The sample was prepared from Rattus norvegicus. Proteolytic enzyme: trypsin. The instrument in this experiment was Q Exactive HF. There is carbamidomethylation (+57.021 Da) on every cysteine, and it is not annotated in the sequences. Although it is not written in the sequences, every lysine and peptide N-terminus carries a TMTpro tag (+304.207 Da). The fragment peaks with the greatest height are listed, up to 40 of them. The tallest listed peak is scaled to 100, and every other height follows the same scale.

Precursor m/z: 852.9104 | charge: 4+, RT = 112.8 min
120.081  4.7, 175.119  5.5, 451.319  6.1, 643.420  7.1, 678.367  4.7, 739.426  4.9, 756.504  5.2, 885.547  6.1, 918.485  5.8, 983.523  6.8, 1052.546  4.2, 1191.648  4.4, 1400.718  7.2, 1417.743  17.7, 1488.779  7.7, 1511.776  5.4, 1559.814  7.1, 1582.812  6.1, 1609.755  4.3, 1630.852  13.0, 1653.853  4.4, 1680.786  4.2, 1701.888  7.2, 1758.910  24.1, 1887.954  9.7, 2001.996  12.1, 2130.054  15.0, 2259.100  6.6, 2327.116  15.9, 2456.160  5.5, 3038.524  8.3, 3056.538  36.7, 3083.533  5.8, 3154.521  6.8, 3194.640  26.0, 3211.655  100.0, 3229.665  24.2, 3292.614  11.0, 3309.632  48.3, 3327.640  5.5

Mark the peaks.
[(1758.910, "y17"), (1417.743, "y12"), (2130.054, "y21"), (1630.852, "y15"), (2001.996, "y19"), (1887.954, "y18"), (1488.779, "y13"), (1400.718, "y12-NH3"), (1701.888, "y16"), (643.420, "b3-H3PO4"), (1559.814, "y14"), (983.523, "b5"), (2259.100, "y22"), (885.547, "b5-H3PO4"), (175.119, "y1"), (756.504, "b4-H3PO4"), (120.081, "immonium F"), (678.367, "y5"), (1191.648, "y10"), (1609.755, "b12-H3PO4"), (1680.786, "b13-H3PO4"), (1052.546, "b6-H3PO4")]

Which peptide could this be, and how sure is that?
RLS(ph)LES(ph)EGANEGAAAAPELSALEEAFRR
Posterior probability: 99%

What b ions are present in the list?
b5.

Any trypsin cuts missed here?
2 missed, following R1 and R27.

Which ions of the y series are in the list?
y1, y5, y10, y12, y13, y14, y15, y16, y17, y18, y19, y21 and y22.